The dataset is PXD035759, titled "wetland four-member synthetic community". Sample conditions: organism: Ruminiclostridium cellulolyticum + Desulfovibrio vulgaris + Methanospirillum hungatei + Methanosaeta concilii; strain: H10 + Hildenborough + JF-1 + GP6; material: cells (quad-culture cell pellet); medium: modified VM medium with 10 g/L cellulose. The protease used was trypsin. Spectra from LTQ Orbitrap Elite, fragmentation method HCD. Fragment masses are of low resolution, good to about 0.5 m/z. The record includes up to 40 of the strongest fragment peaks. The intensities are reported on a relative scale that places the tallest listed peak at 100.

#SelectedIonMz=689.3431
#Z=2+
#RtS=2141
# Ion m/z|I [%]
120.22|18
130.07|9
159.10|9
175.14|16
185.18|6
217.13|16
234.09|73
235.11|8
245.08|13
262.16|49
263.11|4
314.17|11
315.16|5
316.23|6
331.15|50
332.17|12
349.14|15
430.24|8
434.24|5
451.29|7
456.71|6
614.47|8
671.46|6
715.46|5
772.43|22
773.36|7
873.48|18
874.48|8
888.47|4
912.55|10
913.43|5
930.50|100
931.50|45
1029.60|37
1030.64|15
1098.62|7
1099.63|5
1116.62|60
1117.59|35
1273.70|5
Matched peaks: 175.14 = y1, 451.29 = y3, 614.47 = y4, 715.46 = y5, 772.43 = y6, 873.48 = y7, 930.50 = y8, 1029.60 = y9, 1116.62 = y10, 262.16 = b2, 349.14 = b3, 434.24 = y3-17, 912.55 = y8-18, 456.71 = y8-18^2, 1098.62 = y10-18, 245.08 = b2-17, 331.15 = b3-18, 430.24 = b4-18, 234.09 = a2, 120.22 = imm(F), 773.36 = y6 M+1, 874.48 = y7 M+1, 931.50 = y8 M+1, 1030.64 = y9 M+1, 1117.59 = y10 M+1
Likeliest peptide: NFSVGTGTYYIR, 99%
Modifications: none | Elemental formula: C63H92N16O19 | Monoisotopic mass: 1376.6725 Da | Error: -0.6 ppm | Cleavages seen: 9 of 11 | From protein: Peptidase domain protein (Ccel_2583, B8I6R9) | Residues: 305-316 | Protein's organism: Ruminiclostridium cellulolyticum | Observed mass: 1376.672 Da | Peptide ends: one end was not made by the enzyme | Residues whose order the peaks leave open: N1-F2, Y10-I11